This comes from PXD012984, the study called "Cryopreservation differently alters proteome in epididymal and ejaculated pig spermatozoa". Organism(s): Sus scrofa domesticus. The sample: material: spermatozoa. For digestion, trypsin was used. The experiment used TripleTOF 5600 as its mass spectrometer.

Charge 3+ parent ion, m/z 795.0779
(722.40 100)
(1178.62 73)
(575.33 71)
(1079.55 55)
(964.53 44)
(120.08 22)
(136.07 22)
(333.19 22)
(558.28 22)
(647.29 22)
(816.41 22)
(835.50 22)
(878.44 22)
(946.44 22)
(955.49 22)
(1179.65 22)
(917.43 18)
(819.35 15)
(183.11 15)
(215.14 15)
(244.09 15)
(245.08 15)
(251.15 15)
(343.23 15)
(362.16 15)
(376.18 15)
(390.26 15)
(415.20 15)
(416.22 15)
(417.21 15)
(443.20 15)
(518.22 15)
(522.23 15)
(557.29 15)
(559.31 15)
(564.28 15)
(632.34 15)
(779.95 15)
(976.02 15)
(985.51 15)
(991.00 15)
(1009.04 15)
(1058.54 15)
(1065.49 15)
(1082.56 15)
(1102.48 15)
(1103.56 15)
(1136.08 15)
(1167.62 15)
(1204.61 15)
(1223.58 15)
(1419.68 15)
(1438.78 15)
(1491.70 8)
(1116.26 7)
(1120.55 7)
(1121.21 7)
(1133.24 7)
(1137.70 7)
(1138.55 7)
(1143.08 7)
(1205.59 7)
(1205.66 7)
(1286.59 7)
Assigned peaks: 575.33 is y4 | 722.40 is y5 +F | 964.53 is y7 +EL | 1079.55 is y8 +D | 1178.62 is y9 +V | 1438.78 is y11 +LF | 215.14 is b2 +IT | 816.41 is b8 | 1058.54 is b10 +EL | 1205.59 is b11 +F | 1419.68 is b13 +VD | 120.08 is Imm-F
Sequences that fit:
#1 ITDSDVKGELFVDELFWTLR 0.90
Modifications: none; Molecular formula: C110H167N25O34; Monoisotopic mass: 2382.2107 Da; Precursor error: +0.5 ppm; Backbone bonds with an ion: 9 of 19; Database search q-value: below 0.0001; Precursor neutral mass: 2382.212 Da; Stretches of unproven order: I1-T2, D3-G8, E14-L15, W17-R20